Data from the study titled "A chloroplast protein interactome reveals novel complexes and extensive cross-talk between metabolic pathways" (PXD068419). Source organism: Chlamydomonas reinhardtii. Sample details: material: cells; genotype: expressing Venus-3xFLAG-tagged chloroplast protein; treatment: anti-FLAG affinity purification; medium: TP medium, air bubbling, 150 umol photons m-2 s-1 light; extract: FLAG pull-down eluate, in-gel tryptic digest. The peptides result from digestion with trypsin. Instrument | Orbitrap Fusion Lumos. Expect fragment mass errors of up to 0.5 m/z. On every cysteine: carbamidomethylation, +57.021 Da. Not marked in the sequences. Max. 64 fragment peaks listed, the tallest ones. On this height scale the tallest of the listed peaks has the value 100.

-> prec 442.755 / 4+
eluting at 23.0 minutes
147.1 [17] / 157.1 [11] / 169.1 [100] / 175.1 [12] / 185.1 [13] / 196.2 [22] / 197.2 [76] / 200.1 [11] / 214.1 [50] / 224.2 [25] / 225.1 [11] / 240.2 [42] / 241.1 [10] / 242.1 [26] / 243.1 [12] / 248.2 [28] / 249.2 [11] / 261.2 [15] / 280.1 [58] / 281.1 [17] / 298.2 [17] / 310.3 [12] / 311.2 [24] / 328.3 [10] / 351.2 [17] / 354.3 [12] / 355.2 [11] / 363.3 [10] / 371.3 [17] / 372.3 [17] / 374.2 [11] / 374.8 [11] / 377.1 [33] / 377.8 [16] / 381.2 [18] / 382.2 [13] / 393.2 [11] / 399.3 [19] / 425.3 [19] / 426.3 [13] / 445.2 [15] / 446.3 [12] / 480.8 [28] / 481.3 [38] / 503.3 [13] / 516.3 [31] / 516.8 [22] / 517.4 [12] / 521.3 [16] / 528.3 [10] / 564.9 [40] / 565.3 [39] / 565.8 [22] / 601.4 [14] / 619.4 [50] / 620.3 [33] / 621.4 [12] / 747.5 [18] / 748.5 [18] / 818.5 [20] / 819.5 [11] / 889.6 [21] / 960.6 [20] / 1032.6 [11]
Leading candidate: QIPVTTPAAAAKGGKETK
P(correct): 0.99
Modifications: none
Elemental formula: C77H134N22O25
Calculated monoisotopic mass: 1766.9890 Da
Source protein: Nucleoplasmin-like domain-containing protein (CHLRE_12g551050v5, A0A2K3D658)
Residues: 288-305
Protein's organism: Chlamydomonas reinhardtii
Measured neutral mass: 1766.991 Da
Order not shown by the fragments: Q1-I2, P3-T6, G13-K15
Matched peaks:
- y1, 147.1
- a2, 214.1
- b2-18, 224.2
- b2, 242.1
- y2, 248.2
- y6^2+, 310.3
- a3, 311.2
- y7^2+, 374.2
- y3, 377.1
- y9^2+, 445.2
- y10^2+, 481.3
- y11^2+, 516.3
- b5-18, 521.3
- y12^2+, 564.9
- y6-18, 601.4
- y6, 619.4
- y7, 747.5
- y8, 818.5
- y8 isotope, 819.5
- y9, 889.6
- y10, 960.6